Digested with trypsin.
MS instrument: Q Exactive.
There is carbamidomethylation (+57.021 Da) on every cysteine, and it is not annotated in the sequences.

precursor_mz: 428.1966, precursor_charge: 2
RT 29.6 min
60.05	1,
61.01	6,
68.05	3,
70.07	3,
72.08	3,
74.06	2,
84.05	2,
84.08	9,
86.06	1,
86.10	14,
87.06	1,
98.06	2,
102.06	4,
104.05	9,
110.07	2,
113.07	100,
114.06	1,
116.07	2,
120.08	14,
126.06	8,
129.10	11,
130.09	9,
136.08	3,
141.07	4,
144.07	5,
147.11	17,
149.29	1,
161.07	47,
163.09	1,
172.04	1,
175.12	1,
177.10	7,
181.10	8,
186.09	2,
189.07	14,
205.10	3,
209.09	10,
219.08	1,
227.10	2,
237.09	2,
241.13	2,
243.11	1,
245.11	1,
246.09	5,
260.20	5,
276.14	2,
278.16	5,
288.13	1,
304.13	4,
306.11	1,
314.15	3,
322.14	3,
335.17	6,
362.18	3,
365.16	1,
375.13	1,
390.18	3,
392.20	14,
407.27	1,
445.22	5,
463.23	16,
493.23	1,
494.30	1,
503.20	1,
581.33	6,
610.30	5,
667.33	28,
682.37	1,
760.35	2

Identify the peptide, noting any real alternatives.
GMGFAGGMK (0.99)

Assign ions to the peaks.
K-NH3 immonium = 84.08 | M immonium = 104.05 | F immonium = 120.08 | y1-H2O = 129.10 | y1-NH3 = 130.09 | y1 = 147.11 | a2 = 161.07 | int GF-CO = 177.10 | int AGG = 186.09 | b2 = 189.07 | int GF = 205.10 | b3 = 246.09 | int GFA = 276.14 | y2 = 278.16 | y3 = 335.17 | y4 = 392.20 | y5 = 463.23 | b6-H2O = 503.20 | y6 = 610.30 | y7 = 667.33

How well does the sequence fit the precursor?
We calculate m/z 428.1962, so the error is +0.9 ppm.

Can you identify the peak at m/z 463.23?
m/z 463.23 is y5: the last 5 residues (AGGMK), charge 1+.

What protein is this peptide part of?
Large ribosomal subunit protein uL3m (FUG_LOCUS289766, A0A4E9DEJ0, Gibberella zeae), residues 190 to 198 (other genes whose proteins hold it: 1).